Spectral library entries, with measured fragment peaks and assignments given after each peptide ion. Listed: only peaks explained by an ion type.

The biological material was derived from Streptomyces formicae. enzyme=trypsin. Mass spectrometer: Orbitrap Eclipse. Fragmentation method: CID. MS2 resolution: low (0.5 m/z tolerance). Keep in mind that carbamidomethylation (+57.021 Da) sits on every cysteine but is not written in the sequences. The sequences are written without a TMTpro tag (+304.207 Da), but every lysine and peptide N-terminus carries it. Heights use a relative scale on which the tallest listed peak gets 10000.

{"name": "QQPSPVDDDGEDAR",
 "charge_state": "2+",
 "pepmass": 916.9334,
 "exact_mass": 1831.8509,
 "peak_list": [[433.19, 2029, "b1+"], [529.29, 661, "y5-H2O+"], [533.30, 785, "a2+"], [547.28, 7949, "y5+"], [561.38, 4851, "b2+"], [645.21, 834, "y6-NH3+"], [662.30, 5488, "y6+"], [717.50, 581, "a4+"], [745.41, 2111, "b4+"], [777.28, 5283, "y7+"], [892.27, 598, "y8+"], [941.52, 1082, "b6+"], [1056.54, 5737, "b7+"], [1088.47, 2059, "y10+"], [1153.57, 562, "b8-H2O+"], [1171.69, 4568, "b8+"], [1254.56, 681, "y12-H2O+"], [1272.60, 10000, "y12+"], [1273.59, 2042, "y12+ M+1"], [1286.63, 8994, "b9+"], [1382.54, 1198, "y13-H2O+"], [1472.62, 1234, "b11+"], [1570.67, 848, "b12-NH3+"], [1587.73, 9678, "b12+"], [1658.75, 1057, "b13+"]]}
Conf.: 99%

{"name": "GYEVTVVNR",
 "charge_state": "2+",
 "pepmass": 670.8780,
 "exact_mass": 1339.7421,
 "peak_list": [[272.18, 1298, "y2-NH3+"], [371.18, 1079, "y3-NH3+"], [487.27, 1133, "y4+"], [525.30, 2549, "b2+"], [588.30, 2141, "y5+"], [626.32, 1866, "a3+"], [654.41, 7333, "b3+"], [661.86, 10000, "precursor-H2O++"], [687.38, 5759, "y6+"], [753.43, 3796, "b4+"], [816.54, 2550, "y7+"], [836.46, 2003, "b5-H2O+"], [854.46, 2093, "b5+"], [935.54, 2198, "b6-H2O+"], [953.58, 4309, "b6+"], [979.53, 2148, "y8+"], [1052.60, 6220, "b7+"], [1166.67, 5062, "b8+"], [1167.58, 1495, "b8+ M+1"]]}
Conf.: 99%